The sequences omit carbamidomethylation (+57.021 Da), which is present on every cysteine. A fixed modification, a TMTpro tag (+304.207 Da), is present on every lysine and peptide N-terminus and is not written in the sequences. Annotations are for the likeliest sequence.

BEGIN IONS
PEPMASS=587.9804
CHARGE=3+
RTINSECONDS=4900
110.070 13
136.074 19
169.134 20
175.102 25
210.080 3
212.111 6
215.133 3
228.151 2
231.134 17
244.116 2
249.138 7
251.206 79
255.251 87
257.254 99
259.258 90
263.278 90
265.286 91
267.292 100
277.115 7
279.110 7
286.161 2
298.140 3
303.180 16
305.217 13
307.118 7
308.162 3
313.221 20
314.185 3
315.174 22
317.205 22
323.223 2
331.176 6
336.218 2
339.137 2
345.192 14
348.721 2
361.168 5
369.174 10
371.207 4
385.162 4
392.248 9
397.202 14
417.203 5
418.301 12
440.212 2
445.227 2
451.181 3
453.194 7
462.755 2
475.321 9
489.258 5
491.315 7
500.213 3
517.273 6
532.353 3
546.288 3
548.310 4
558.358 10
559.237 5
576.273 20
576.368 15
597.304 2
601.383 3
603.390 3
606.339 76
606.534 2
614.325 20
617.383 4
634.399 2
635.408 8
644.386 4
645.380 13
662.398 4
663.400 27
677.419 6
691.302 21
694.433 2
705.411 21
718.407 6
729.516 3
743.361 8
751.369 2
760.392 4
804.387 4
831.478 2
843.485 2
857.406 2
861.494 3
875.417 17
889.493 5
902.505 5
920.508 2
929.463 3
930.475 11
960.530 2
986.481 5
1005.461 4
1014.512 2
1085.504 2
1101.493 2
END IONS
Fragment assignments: 303.180 -> y2, 517.273 -> y4, 614.325 -> y5, 743.361 -> y6, 929.463 -> y8, 392.248 -> b1, 491.315 -> b2, 606.339 -> b3, 705.411 -> b4, 920.508 -> b6, 597.304 -> y5-NH3, 902.505 -> b6-H2O, 677.419 -> a4, 305.217 -> tag ion
First choice: SVDVQSVEPVDQR, 90%
Formula: C68[13C]7H125N19[15N]2O27; Share of listed intensity explained: 14%; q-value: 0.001; Neutral mass: 1760.919 Da; Cleavage: one end was not made by the enzyme; Residues whose order the peaks leave open: V10-D11, Q12-R13

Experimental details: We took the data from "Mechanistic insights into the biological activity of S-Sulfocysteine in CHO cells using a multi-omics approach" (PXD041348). The sample was prepared from Cricetulus griseus. Sample details: run type: fraction series; strain: CHO-K1 GS; material: cells; extract: tryptic peptides, high pH reversed-phase fraction; fraction: fraction 1. Proteins were subjected to digestion with trypsin. Run on timsTOF Pro.